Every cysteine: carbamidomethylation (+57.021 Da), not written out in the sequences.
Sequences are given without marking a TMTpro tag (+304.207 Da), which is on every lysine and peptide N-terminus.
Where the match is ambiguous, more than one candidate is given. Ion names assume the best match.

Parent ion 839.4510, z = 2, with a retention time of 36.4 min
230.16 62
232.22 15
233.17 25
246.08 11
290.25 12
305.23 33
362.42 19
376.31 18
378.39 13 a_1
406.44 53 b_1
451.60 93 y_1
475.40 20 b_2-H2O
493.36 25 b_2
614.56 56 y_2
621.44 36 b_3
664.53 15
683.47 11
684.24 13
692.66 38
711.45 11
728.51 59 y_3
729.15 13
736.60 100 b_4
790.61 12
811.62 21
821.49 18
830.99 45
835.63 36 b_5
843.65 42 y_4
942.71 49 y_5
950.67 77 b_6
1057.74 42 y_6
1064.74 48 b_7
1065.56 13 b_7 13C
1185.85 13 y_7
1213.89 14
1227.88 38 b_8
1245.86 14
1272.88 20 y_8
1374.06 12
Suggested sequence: TSQDVDNYK [99%]
Modifications: only the fixed ones
Share of listed intensity explained: 66%
Bond coverage: 8 of 8
Protein's organism: Mus musculus
Order not shown by the fragments: none

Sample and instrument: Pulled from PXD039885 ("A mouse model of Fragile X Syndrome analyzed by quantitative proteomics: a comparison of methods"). Origin (species): Mus musculus. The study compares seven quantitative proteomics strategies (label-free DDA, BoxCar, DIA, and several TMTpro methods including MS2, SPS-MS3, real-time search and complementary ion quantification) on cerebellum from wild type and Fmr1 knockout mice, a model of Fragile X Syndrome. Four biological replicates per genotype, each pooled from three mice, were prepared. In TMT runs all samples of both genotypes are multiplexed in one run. Conditions of this sample: material: cerebellum; tmt mix: wild type and Fmr1 knockout. Enzymatic digestion was performed using trypsin. Acquired on Orbitrap Eclipse with HCD. Fragment tolerance: 0.5 m/z.